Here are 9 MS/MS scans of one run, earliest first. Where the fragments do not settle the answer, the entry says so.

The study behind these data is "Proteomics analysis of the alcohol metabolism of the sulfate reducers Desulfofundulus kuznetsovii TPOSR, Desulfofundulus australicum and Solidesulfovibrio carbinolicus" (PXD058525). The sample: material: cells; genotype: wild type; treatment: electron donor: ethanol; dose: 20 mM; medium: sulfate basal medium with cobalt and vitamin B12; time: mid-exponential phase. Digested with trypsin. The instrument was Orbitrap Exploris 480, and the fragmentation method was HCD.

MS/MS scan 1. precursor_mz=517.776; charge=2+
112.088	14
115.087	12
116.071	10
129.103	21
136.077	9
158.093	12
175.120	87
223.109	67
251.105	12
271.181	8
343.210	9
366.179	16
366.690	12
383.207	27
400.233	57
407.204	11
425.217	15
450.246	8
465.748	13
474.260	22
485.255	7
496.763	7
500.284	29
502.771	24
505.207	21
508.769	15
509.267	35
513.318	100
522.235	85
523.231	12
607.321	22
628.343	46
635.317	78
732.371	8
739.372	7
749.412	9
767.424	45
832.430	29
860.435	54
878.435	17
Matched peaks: 513.318 y4+, 175.120 y1+, 522.235 b4+, 635.317 b5+, 223.109 a2+, 400.233 y3+, 860.435 b7+, 628.343 y5+, 767.424 y6-NH3+, 509.267 p-NH3++, 383.207 y3-NH3+, 607.321 a5+, 474.260 y7++, 505.207 b4-NH3+, 508.769 p-H2O++, 112.088 imm R-NH3, 465.748 y7-NH3++, 158.093 y1-NH3+, 366.690 b6++, 251.105 b2+, 407.204 b3+, 136.077 imm Y, 732.371 b6+
Sequences that fit:
- SYRDLPQR	confident, 99%
Formula: C44H71N15O14 | Intensity explained: 78% | Protein match: Threonine--tRNA ligase (thrS, A0A4P6HMY1)

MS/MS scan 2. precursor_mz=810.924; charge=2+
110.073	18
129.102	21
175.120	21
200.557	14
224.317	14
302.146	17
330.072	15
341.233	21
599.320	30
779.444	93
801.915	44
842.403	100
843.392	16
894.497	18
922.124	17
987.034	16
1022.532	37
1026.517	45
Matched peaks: 842.403 b8+, 779.444 y7+, 1026.517 b10+, 801.915 p-H2O++, 1022.532 y10+, 599.320 b5+, 341.233 b3+, 175.120 y1+, 302.146 y3-NH3+
Sequences that fit:
- IAREEGADAIYLGSR	fairly confident, 90%
Formula: C69H113N21O24 | Intensity explained: 73% | Protein match: Universal stress protein (C3Y92_17145, A0A4P6HQ86)

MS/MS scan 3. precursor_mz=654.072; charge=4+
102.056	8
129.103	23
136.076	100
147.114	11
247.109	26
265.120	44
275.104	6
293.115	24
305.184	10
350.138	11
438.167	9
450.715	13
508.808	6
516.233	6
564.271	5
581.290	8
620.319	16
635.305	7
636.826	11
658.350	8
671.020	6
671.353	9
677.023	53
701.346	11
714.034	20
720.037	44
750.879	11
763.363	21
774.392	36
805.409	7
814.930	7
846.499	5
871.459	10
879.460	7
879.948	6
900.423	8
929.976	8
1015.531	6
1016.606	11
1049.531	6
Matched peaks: 136.076 imm Y, 677.023 y20+++, 265.120 a2+, 720.037 y21+++, 774.392 y22+++, 293.115 b2+, 129.103 y1-H2O+, 763.363 y9+, 620.319 y18+++, 450.715 y10++, 636.826 y13++, 701.346 y14++, 350.138 internal YEG, 147.114 y1+, 750.879 y15++, 305.184 y3+, 438.167 b3-H2O+, 929.976 y18++, 900.423 y10+, 102.056 a1+, 879.460 y17++, 814.930 y16++, 635.305 y7+, 275.104 b2-H2O+, 516.233 y11++, 564.271 y6+
Sequences that fit:
- EYYEGLTEKVEIKMHGAASGDSAK	confident, 99%
Formula: C113H177N29O40S | Intensity explained: 79% | Protein match: sulfate adenylyltransferase (sat, A0A4P6HMC6)

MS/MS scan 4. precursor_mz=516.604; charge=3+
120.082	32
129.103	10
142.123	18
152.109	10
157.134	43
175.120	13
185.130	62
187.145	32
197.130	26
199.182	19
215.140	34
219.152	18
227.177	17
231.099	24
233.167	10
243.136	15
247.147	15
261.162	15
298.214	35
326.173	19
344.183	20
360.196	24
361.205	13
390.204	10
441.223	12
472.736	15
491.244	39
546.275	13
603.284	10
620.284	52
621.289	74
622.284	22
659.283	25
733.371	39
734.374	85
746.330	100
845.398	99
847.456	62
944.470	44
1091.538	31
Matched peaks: 746.330 y6+, 845.398 y7+, 944.470 y8+, 215.140 b2+, 187.145 a2+, 120.082 imm F, 1091.538 y9+, 197.130 b2-H2O+, 231.099 internal TE, 344.183 b3+, 326.173 b3-H2O+, 219.152 internal FV-CO, 261.162 internal LF, 243.136 internal EL, 247.147 internal FV, 472.736 y8++, 175.120 y1+, 546.275 y9++, 441.223 y3+, 390.204 internal ELF, 233.167 internal LF-CO
Sequences that fit:
- LTELFVVSSMHER	confident, 99%
Formula: C68H110N18O21S | Intensity explained: 47% | Protein match: Cytokinin riboside 5'-monophosphate phosphoribohydrolase (C3Y92_11405, A0A4P6HKT3)
Probably mixed in: ALLLEMGAGR (2+, m/z 515.79): 185.130 b2+, 298.214 b3+, 491.244 y5+, 620.284 y6+, 733.371 y7+

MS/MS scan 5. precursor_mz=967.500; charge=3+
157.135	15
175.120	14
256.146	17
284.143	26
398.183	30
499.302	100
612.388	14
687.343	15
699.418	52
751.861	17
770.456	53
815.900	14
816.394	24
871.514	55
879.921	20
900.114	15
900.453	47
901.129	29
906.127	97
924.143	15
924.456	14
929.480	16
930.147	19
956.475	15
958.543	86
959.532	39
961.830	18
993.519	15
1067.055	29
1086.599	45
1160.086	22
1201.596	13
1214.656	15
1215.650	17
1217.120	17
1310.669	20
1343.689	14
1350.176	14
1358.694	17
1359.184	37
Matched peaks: 499.302 y4+, 906.127 y22+++, 958.543 y9+, 871.514 y8+, 770.456 y7+, 699.418 y6+, 1086.599 y10+, 1359.184 y22++ isotope, 398.183 internal PWN, 1067.055 y18++, 284.143 internal PW, 1160.086 y19++, 961.830 p-NH3+++, 1217.120 y20++, 256.146 internal PW-CO, 1358.694 y22++, 1215.650 y11+ isotope, 929.480 y16++, 1214.656 y11+, 157.135 a2+, 993.519 y17++, 1350.176 y22-NH3++, 1343.689 y12+, 175.120 y1+, 612.388 y5+, 1201.596 b20++
Sequences that fit:
- LAPWNWFKKEQEEQQSTASLPVQR	confident, 99%
Formula: C131H198N36O39 | Intensity explained: 74% | Protein match: Hsp20/alpha crystallin family protein (C3Y92_06030, A0A4V0YQM5)

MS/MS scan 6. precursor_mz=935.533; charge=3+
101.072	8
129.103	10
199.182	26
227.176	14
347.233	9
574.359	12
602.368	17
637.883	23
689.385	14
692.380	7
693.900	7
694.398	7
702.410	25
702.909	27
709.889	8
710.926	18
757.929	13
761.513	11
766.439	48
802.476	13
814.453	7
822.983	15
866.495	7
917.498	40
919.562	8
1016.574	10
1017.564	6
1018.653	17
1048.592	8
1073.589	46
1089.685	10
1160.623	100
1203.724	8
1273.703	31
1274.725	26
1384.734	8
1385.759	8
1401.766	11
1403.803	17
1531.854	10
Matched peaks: 1160.623 y11+, 766.439 b15++, 1073.589 y10+, 917.498 y8+, 1273.703 y12+, 702.909 b14++ isotope, 199.182 a2+, 702.410 b14++, 637.883 b13++, 1403.803 b14+, 602.368 b12++, 1018.653 b10+, 822.983 b16++, 227.176 b2+, 689.385 y6+, 757.929 b15-NH3++, 802.476 y7+, 574.359 y5+, 761.513 b7+, 1401.766 y13+, 1016.574 y9+, 1089.685 b11+, 1531.854 b15+, 129.103 y1-H2O+, 347.233 y3+, 919.562 b9+, 101.072 imm Q, 1384.734 y13-NH3+, 1203.724 b12+, 694.398 b14-NH3++ isotope, 814.453 b16-NH3++, 866.495 b17++, 692.380 y13-H2O++, 693.900 b14-NH3++
Sequences that fit:
- IIGKVLHSAVANAEQISGVDIDNLTVK	confident, 99%
Formula: C123H210N34O40 | Intensity explained: 89% | Protein match: Large ribosomal subunit protein uL22 (rplV, A0A4P6HSR6)

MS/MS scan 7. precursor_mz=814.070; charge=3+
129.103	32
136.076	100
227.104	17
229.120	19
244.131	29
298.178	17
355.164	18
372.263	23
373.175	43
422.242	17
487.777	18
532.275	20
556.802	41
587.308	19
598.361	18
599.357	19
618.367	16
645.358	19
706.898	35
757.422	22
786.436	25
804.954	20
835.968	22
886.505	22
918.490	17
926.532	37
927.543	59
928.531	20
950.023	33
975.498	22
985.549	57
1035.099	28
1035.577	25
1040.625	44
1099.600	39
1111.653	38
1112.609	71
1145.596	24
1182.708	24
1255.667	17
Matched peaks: 136.076 imm Y, 1112.609 y11+, 556.802 y11++, 129.103 y1-H2O+, 886.505 y9+, 532.275 y5+, 645.358 y6+, 355.164 internal PEGA
Sequences that fit:
- GAAPEAMFVAGYYPEGALIADQAK	tentative, 60%
- something else	tentative, 40%
Probably mixed in: SGVEVADIVGQLKGIGGENPVFQK (3+, m/z 814.45): 244.131 b3+, 373.175 b4+, 422.242 y3+, 618.367 y5+, 975.498 y9+, 1145.596 y11+

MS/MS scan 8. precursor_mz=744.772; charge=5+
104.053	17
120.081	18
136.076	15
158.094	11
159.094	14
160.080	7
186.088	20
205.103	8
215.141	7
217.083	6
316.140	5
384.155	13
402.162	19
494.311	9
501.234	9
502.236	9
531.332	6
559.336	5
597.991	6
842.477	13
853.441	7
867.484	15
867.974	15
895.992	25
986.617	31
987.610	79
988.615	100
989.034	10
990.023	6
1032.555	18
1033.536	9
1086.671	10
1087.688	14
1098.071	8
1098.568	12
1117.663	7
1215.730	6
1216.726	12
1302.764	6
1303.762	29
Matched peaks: 895.992 y17++, 1032.555 y19++, 104.053 imm M, 136.076 imm Y, 867.484 y16++, 159.094 imm W, 842.477 y8+, 1098.568 y20++ isotope, 158.094 y1-NH3+, 989.034 y18++, 205.103 a2+, 1098.071 y20++, 531.332 y5+, 316.140 b3-H2O+
Sequences that fit:
- MTTVEGREMLDYVMSWGPMLLGHKDPDVTAAIR	tentative, 60%
- something else	tentative, 40%

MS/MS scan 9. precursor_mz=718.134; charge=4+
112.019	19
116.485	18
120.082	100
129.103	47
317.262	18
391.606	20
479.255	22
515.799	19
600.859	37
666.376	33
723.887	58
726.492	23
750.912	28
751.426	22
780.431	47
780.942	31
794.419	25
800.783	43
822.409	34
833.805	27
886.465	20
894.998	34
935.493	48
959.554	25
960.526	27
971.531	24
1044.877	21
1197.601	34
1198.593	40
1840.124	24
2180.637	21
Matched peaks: 120.082 imm F, 723.887 y13++, 935.493 b8+, 780.431 y14++, 129.103 y1-H2O+, 600.859 y11++, 822.409 b7+, 1197.601 b10+, 666.376 y12++, 959.554 y9+, 479.255 b4+
Sequences that fit:
- DLLHIDDLFDLLDMQLADLEKAKGK	fairly confident, 90%
Formula: C128H209N31O41S | Intensity explained: 49% | Protein match: 3-beta hydroxysteroid dehydrogenase (C3Y92_03595, A0A4P6HIW9)